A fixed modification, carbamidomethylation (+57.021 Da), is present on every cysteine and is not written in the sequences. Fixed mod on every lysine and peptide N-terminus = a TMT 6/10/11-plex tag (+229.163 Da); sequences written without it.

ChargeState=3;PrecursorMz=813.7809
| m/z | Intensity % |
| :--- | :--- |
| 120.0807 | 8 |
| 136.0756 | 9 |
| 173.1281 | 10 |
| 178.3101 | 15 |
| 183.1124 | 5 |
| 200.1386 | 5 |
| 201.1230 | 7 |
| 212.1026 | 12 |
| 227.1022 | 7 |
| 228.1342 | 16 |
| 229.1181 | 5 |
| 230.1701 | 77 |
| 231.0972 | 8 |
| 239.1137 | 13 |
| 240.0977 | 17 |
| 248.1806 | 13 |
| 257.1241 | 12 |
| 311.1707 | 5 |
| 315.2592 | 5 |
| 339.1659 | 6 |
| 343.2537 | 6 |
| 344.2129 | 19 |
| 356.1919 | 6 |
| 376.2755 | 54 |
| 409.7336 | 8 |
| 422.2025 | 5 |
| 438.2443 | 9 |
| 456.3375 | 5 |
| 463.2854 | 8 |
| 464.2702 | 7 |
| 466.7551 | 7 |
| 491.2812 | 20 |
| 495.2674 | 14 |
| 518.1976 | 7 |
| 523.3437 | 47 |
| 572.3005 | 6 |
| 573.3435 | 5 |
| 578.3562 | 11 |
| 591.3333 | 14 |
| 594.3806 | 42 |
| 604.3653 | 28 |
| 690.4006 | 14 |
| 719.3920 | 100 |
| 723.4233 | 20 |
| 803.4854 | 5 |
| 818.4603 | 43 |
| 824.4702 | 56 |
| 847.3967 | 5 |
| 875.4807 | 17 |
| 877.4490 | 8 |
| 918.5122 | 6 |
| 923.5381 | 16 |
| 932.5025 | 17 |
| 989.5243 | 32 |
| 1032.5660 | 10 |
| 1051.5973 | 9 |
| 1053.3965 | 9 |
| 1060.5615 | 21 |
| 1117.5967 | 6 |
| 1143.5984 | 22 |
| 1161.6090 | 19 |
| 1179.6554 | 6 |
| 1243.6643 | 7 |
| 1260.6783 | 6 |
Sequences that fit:
1. NFLDVGGGATVQQVTEAFK	0.99
Modified residues: only the fixed ones; Cleavages seen: 18 of 18; Species: Mus musculus; Neutral mass: 2438.321 Da
Peak labels:
376.2755  y1
523.3437  y2
594.3806  y3
723.4233  y4
824.4702  y5
923.5381  y6
1051.5973  y7
1179.6554  y8
344.2129  b1
491.2812  b2
604.3653  b3
719.3920  b4
818.4603  b5
875.4807  b6
932.5025  b7
989.5243  b8
1060.5615  b9
1161.6090  b10
1260.6783  b11
1143.5984  b10-H2O
463.2854  a2
1032.5660  a9
173.1281  TV-CO internal
183.1124  TV-H2O internal
200.1386  VQ-CO internal
201.1230  TV internal
228.1342  VQ internal
229.1181  LD internal
231.0972  TE internal
257.1241  QQ internal
356.1919  VQQ internal
120.0807  imm(F)
230.1701  cleaved tag

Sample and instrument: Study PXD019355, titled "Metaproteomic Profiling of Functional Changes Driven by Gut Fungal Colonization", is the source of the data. The origin of the sample is Mus musculus. Gnotobiotic mice were colonized with a bacterial consortium, a fungal consortium, both, or kept germ-free to study how gut fungi change the host proteome. Jejunal tissue was analysed with TMT 6-plex labelling, with several samples mixed in each run. Protein digestion was performed with trypsin. The mass spectrometer used was Orbitrap Fusion Lumos, with HCD as the fragmentation method.